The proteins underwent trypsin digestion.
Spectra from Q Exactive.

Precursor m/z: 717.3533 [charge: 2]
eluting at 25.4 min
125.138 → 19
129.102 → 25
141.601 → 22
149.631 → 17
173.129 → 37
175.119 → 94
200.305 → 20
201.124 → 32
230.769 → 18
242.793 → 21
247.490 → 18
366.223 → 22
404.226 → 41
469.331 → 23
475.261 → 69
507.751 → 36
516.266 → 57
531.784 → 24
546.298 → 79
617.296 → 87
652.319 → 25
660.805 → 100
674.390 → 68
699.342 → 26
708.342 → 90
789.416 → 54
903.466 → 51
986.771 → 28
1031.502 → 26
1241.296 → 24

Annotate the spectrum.
173.129 (a2), 175.119 (y1), 201.124 (b2), 404.226 (y4), 475.261 (y5), 507.751 (y10-NH3++), 516.266 (y10++), 546.298 (y6), 617.296 (y12++), 660.805 (y13++), 674.390 (y7), 708.342 (prec-H2O++), 789.416 (y8), 903.466 (y9)

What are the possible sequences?
LSSDQNDKAASAAR (confidence 0.99)

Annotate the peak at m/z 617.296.
The peak at m/z 617.296 is assigned to y12++, which represents the last 12 residues (SDQNDKAASAAR), charge 2+.

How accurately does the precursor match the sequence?
The error is +1.0 ppm relative to the theoretical m/z of 717.3526.

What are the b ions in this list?
b2.